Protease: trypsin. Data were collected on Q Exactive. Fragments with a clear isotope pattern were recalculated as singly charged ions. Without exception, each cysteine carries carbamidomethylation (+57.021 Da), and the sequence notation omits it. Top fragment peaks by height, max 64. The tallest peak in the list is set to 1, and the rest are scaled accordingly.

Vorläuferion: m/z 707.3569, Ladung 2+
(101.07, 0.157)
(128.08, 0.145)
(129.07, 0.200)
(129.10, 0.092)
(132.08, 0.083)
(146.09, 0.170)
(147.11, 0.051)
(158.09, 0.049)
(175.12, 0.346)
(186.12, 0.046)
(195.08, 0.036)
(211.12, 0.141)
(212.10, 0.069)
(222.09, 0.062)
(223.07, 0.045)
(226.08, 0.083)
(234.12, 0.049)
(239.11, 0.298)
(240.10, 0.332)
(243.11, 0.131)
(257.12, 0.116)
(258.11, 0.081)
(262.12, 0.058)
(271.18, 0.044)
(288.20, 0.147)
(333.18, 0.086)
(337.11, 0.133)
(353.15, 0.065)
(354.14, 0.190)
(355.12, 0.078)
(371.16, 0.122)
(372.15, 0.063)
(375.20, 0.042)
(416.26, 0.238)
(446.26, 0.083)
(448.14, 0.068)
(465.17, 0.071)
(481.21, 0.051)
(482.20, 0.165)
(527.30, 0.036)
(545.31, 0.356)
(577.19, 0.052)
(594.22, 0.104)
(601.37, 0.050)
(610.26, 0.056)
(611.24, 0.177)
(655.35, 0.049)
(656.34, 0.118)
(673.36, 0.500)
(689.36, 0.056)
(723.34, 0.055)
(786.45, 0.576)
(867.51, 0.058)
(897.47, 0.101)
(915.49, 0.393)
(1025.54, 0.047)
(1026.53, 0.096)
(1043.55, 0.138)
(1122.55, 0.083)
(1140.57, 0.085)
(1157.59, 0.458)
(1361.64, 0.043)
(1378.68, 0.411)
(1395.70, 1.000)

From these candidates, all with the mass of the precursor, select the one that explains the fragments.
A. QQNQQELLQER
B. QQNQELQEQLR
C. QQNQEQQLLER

QQNQELQEQLR, candidate B.

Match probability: 99%
Identified fragments: y6+ = 786.45 | y5+ = 673.36 | y9+ = 1157.59 | y7+ = 915.49 | y4+ = 545.31 | y1+ = 175.12 | b2-NH3+ = 240.10 | b2-H2O+ = 239.11 | y3+ = 416.26 | b3-NH3+ = 354.14 | b5-NH3+ = 611.24 | b4-NH3+ = 482.20 | a1+ = 101.07 | y2+ = 288.20 | y8+ = 1043.55 | internal-QN = 243.11 | b3+ = 371.16 | y5-NH3+ = 656.34 | b2+ = 257.12 | y7-H2O+ = 897.47 | y8-NH3+ = 1026.53 | y9-NH3+ = 1140.57 | internal-QE = 258.11 | internal-NQE = 372.15 | b5-H2O+ = 610.26 | b6-H2O+ = 723.34 | b4-H2O+ = 481.21 | y5-H2O+ = 655.35 | y1-NH3+ = 158.09 | y8-H2O+ = 1025.54 | y2-NH3+ = 271.18 | y4-H2O+ = 527.30